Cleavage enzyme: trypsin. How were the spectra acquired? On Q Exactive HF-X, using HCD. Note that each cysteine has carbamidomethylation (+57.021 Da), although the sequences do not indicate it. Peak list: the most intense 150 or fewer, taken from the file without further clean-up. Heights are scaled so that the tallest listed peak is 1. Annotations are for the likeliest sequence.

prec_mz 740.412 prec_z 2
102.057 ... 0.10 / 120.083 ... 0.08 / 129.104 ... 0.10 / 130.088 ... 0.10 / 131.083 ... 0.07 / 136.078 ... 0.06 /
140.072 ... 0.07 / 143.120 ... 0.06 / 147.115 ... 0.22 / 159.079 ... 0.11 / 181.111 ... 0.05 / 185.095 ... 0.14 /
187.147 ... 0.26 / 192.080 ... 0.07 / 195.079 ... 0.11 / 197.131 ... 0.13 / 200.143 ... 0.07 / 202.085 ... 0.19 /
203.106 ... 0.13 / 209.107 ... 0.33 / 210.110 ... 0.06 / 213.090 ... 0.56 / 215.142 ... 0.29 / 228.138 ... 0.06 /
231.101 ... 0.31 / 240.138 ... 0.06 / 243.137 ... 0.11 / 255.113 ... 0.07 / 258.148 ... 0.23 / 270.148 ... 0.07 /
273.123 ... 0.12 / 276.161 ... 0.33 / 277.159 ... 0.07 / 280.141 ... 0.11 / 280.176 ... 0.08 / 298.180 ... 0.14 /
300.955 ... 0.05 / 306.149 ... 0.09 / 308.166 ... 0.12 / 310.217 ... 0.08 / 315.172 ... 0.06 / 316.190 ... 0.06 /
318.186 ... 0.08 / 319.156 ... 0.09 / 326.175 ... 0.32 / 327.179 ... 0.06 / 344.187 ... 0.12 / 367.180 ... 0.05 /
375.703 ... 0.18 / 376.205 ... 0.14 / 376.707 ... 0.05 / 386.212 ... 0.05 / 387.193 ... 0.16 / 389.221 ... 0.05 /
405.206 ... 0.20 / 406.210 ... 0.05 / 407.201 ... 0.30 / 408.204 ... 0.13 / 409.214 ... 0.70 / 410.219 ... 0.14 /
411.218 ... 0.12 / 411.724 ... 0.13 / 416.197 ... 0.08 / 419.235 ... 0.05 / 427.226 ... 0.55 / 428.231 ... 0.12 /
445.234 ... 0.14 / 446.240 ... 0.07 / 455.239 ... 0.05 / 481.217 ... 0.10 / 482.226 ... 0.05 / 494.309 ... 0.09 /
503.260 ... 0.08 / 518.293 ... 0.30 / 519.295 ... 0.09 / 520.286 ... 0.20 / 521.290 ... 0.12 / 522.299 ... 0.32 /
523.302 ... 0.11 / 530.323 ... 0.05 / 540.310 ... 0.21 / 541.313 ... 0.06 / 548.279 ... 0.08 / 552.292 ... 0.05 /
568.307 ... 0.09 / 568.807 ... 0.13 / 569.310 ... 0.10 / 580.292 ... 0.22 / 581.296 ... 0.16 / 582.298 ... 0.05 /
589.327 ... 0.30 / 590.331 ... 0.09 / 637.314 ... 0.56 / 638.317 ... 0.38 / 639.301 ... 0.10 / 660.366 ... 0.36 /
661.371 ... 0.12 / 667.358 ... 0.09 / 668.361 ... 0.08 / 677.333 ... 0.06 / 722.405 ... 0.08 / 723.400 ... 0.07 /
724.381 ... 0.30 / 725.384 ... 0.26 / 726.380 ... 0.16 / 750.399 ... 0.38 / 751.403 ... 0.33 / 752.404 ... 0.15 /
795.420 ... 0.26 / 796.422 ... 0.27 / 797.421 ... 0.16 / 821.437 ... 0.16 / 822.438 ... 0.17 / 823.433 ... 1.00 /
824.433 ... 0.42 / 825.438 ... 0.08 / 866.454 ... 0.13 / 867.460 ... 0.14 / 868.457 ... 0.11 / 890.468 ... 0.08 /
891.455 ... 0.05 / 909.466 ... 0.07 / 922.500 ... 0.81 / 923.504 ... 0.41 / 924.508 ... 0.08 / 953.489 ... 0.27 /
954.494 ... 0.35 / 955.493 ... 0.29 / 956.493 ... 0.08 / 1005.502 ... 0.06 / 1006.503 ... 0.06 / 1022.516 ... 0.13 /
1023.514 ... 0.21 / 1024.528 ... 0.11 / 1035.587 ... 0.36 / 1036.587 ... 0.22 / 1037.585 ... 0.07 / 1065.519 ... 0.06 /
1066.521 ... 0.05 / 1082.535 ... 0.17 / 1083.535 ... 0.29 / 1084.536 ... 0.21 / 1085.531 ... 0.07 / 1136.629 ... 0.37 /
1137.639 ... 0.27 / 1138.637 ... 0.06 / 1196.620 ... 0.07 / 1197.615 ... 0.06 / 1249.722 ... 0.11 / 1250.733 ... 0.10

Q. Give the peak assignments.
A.
* 823.43 = y7
* 922.50 = y8
* 213.09 = b2-H2O
* 427.23 = b4-H2O
* 824.43 = y7 iso1
* 923.50 = y8 iso1
* 1136.63 = y10
* 1035.59 = y9
* 660.37 = y6
* 276.16 = y2
* 326.18 = b3-H2O
* 231.10 = b2
* 518.29 = y9²⁺
* 589.33 = y5
* 215.14 = int. TL
* 1137.64 = y10 iso1
* 187.15 = int. TL-CO
* 258.15 = y2-H2O
* 147.12 = y1
* 1036.59 = y9 iso1
* 540.31 = b5-H2O
* 405.21 = y3
* 387.19 = y3-H2O
* 445.23 = b4
* 203.11 = a2
* 197.13 = int. TL-H2O
* 661.37 = y6 iso1
* 428.23 = b4-H2O iso1
* 344.19 = b3
* 1249.72 = y11
* 243.14 = int. LE
* 129.10 = y1-H2O
* 102.06 = a1
* 1250.73 = y11 iso1
* 130.09 = y1-NH3
* 306.15 = int. YAA
* 590.33 = y5 iso1
* 924.51 = y8 iso2
* 825.44 = y7 iso2
* 446.24 = b4 iso1
* 1037.59 = y9 iso2
* 136.08 = immonium Y
* 1138.64 = y10 iso2
* 316.19 = a3
* 327.18 = b3-H2O iso1
* 541.31 = b5-H2O iso1
* 419.24 = int. YAAL
* 406.21 = y3 iso1

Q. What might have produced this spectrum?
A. ETLTLVYAALEEK (confidence 99%)
Probable second peptide in the scan: AHASNVGIASNLESAAGFLMEK (3+, m/z 739.71): b2 209.11, b4 367.18, y3 407.20, y4 520.29, b6 580.29, b7 637.31, y5 667.36, y6 724.38, b8 750.40, y7 795.42, b9 821.44, y8 866.45, y9 953.49, b11 1022.52, y10 1082.54